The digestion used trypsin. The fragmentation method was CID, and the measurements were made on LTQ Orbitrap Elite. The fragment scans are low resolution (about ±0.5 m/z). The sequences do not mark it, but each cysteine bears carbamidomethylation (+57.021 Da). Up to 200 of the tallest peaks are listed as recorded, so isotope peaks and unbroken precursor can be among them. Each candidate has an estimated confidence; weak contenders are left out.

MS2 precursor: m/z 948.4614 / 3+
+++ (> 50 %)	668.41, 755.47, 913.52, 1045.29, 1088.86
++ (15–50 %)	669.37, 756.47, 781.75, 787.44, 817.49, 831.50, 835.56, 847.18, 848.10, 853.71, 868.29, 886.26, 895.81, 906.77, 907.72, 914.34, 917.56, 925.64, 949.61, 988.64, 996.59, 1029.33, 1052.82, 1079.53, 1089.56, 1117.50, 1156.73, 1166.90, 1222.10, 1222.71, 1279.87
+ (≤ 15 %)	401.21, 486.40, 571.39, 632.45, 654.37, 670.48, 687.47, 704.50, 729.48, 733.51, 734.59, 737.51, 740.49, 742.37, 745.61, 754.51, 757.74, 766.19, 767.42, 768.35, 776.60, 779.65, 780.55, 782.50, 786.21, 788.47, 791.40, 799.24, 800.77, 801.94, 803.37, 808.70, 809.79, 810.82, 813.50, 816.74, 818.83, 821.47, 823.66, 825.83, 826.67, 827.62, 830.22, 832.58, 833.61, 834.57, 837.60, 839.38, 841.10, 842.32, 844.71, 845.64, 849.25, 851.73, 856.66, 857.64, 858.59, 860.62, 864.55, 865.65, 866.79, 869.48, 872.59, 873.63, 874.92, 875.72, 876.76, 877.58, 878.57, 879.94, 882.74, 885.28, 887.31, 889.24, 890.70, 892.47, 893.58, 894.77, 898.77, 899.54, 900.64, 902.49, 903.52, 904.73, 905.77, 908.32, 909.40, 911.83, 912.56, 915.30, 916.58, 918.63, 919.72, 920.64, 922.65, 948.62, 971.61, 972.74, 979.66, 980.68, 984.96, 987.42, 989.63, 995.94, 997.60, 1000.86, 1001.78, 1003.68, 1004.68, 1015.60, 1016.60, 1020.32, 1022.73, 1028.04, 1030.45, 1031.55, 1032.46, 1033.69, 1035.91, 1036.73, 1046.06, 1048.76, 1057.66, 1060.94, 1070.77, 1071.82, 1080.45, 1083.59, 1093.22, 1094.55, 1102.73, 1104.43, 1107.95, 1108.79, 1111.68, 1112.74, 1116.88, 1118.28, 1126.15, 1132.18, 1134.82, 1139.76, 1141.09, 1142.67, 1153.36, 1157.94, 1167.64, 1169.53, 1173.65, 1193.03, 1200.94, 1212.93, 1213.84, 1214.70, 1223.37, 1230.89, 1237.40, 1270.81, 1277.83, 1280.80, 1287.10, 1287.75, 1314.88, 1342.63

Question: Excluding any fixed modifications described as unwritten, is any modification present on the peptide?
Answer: The answer is no.

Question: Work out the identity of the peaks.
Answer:
401.21  y3
571.39  y5
668.41  y6
755.47  y7
868.29  y8
925.64  y9
996.59  y10
1111.68  y11
844.71  y17++
1052.82  y20++
1166.90  y22++
1279.87  y24++
740.49  b7
1342.63  b12
988.64  b19++
1045.29  b20++
1088.86  b21++
913.52  y18-H2O++
853.71  y24+++ or b8
1156.73  b10 or b23-H2O++
1222.10  b24++ or y23-H2O++
669.37  y6 M+1
756.47  y7 M+1
869.48  y8 M+1
997.60  y10 M+1

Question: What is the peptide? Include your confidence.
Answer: GLDPEVELFRGESSDTDAGLSPGIEPR
Probability correct: 99%

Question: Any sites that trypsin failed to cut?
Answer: Uncut after R10; total 1.

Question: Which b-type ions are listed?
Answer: b7, b12, b19, b20 and b21.

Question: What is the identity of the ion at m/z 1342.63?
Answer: m/z 1342.63 is labelled b12, which refers to the first 12 residues (GLDPEVELFRGE), charge 1+.